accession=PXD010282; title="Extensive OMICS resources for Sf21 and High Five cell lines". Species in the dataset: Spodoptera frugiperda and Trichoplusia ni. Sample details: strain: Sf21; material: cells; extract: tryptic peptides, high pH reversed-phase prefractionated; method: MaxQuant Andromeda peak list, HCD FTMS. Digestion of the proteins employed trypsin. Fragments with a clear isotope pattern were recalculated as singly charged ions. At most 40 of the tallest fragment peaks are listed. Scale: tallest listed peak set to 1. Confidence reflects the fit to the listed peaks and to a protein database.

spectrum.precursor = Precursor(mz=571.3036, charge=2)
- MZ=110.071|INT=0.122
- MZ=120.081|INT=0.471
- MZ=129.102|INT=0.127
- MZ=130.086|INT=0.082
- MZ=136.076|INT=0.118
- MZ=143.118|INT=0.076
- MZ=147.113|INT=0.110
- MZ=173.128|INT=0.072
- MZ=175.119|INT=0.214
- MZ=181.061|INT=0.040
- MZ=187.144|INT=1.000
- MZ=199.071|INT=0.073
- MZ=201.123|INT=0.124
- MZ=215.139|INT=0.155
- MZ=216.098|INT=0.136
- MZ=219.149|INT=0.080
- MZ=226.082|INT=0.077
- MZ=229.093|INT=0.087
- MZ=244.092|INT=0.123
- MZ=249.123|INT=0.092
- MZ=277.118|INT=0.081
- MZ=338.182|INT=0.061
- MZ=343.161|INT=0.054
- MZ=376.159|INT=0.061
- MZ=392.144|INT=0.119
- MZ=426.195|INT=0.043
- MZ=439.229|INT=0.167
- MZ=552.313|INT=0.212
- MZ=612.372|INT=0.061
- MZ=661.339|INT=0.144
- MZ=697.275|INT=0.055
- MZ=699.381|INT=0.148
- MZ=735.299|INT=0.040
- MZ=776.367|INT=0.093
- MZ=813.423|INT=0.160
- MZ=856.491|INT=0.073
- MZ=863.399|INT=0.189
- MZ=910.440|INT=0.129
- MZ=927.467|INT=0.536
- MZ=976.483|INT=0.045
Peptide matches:
- TLNNFLTYR | 99%
Formula: C52H80N14O15; Theoretical neutral mass: 1140.5928 Da; Precursor mass error: -0.1 ppm; Matched intensity: 61%; Bond coverage: 7 of 8; Neutral mass: 1140.593 Da; Residues the ladder does not order: T1-L2
Peak annotations: 187.144 is a2, 927.467 is y7, 120.081 is imm F, 175.119 is y1, 552.313 is y4, 439.229 is y3, 813.423 is y6, 215.139 is b2, 699.381 is y5, 910.440 is y7-NH3, 136.076 is imm Y, 229.093 is internal NN, 338.182 is y2, 376.159 is internal NNF, 426.195 is b4-NH3